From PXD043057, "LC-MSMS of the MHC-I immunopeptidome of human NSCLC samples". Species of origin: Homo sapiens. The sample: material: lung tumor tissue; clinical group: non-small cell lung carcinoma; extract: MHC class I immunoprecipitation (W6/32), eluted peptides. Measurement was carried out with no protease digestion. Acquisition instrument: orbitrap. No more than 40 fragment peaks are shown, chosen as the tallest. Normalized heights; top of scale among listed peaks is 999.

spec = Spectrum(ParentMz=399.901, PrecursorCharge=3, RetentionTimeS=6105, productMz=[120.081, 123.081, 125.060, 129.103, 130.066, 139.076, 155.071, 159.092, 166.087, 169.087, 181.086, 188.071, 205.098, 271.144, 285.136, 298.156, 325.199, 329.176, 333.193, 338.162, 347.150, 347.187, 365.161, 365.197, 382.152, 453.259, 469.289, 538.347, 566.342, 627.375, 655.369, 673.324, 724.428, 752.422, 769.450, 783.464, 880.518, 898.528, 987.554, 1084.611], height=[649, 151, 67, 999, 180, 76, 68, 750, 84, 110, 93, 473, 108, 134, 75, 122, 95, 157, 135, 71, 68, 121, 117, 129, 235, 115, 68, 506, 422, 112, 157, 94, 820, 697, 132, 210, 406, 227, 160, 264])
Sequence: LPARQLWKW (prob. 95%)
PTMs: none | Molecular formula: C59H88N16O11 | Monoisotopic mass: 1196.6818 Da | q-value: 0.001 | Precursor neutral mass: 1196.681 Da | Order taken from the database: A3-Q5, L6-W7
Assigned peaks: 205.098 (y1); 333.193 (y2); 987.554 (y7); 1084.611 (y8); 566.342 (b5); 538.347 (a5); 159.092 (immonium W)